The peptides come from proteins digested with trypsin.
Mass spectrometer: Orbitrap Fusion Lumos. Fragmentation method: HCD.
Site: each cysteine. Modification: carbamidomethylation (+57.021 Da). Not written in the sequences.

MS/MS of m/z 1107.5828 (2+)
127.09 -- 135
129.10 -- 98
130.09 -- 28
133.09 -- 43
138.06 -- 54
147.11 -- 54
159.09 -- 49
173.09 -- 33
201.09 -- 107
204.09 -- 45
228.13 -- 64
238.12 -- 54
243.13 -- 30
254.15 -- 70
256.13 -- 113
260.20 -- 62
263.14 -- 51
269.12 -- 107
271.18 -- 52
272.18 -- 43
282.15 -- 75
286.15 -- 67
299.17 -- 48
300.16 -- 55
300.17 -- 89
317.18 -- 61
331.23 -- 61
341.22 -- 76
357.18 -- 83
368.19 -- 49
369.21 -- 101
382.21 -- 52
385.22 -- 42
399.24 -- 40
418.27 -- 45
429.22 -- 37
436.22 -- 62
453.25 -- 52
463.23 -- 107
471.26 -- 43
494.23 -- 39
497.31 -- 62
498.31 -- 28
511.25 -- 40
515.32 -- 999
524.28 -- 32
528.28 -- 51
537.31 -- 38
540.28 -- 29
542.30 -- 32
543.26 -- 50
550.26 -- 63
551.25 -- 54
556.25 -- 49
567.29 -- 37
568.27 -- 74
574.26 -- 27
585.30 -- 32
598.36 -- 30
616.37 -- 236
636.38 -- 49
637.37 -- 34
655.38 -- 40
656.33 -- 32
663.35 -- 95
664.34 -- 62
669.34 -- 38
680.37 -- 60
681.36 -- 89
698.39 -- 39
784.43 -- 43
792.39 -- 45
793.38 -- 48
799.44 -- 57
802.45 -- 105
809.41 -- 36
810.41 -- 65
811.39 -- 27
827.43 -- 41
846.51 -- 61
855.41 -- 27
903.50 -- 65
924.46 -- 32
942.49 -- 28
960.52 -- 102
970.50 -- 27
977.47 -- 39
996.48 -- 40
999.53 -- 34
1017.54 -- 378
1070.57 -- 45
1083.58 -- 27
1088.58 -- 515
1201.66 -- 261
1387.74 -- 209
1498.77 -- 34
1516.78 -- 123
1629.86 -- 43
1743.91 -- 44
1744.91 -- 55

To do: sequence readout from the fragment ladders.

The neutral mass is 2213.151 Da for the 2+ precursor at m/z 1107.5828.

y series | from C-terminus | start H2O + H+ (19.018):
y1 147.11: +128.09 = K
y2 260.20: +113.09 = L/I
y3 331.23: +71.03 = A
y4 418.27: +87.04 = S
y5 515.32: +97.05 = P
y6 616.37: +101.05 = T
y7 802.45: +186.08 = W
y8 903.50: +101.05 = T
y9 960.52: +57.02 = G
y10 1017.54: +57.02 = G
y11 1088.58: +71.04 = A
y12 1201.66: +113.08 = L/I
y13 1387.74: +186.08 = W
y14 1516.78: +129.04 = E
y15 1629.86: +113.08 = L/I
y16 1743.91: +114.05 = N
Remainder from the last y ion to MH+: 470.25 = a stretch of undetermined residues

b series from the N-terminal end, starting value H+ (1.007):
b2 201.09: +200.08 = a gap that could be A + E
b3 300.16: +99.07 = V
b4 471.26: +171.10 = K(+43.01)
b5 585.30: +114.04 = N
b6 698.39: +113.09 = L/I
b7 827.43: +129.04 = E

Sequence with mass gaps: <gap 200.08>VK(carb)NLEWLAGGTWTPSALK. Mass does not tell L from I, so L stands for either.

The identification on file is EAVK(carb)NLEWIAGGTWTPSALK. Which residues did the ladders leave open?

The gap of 200.08 is EA, calculated 200.080.
Calculated mass 2213.148 Da; observed 2213.151 Da.

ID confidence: 0.90
Annotated peaks:
ion	m/z
y5	515.32
y11	1088.58
y10	1017.54
y12	1201.66
y6	616.37
y13	1387.74
y14	1516.78
PSA internal	256.13
b2	201.09
y7	802.45
y9	960.52
PSAL internal	369.21
y1-H2O	129.10
WI internal	300.17
b6-NH3	681.36
NLE internal	357.18
b3-H2O	282.15
b5-NH3	568.27
K(carb)N internal	286.15
y8	903.50
b7-NH3	810.41
NL internal	228.13
y5-H2O	497.31
y2	260.20
y3	331.23
b6-H2O	680.37
b3	300.16
y16 isotope	1744.91
y1	147.11
PSA-H2O internal	238.12
b4-H2O	453.25
VK(carb) internal	271.18
K(carb)NLE internal	528.28
NLEW internal	543.26
immonium W	159.09
IAGG internal	299.17
y4	418.27
y11-H2O	1070.57
y16	1743.91
y7-H2O	784.43
y15	1629.86
WI-CO internal	272.18
b4	471.26
VK(carb)N internal	385.22
b7	827.43
b8-NH3	996.48
K(carb)NL internal	399.24
b6	698.39
LEW internal	429.22
b5-H2O	567.29
b7-H2O	809.41
y10-H2O	999.53
y14-H2O	1498.77
a2	173.09
LEWI internal	542.30
b5	585.30
b12^2+	656.33
y6-H2O	598.36
LE internal	243.13
y1-NH3	130.09
VK(carb)NL internal	498.31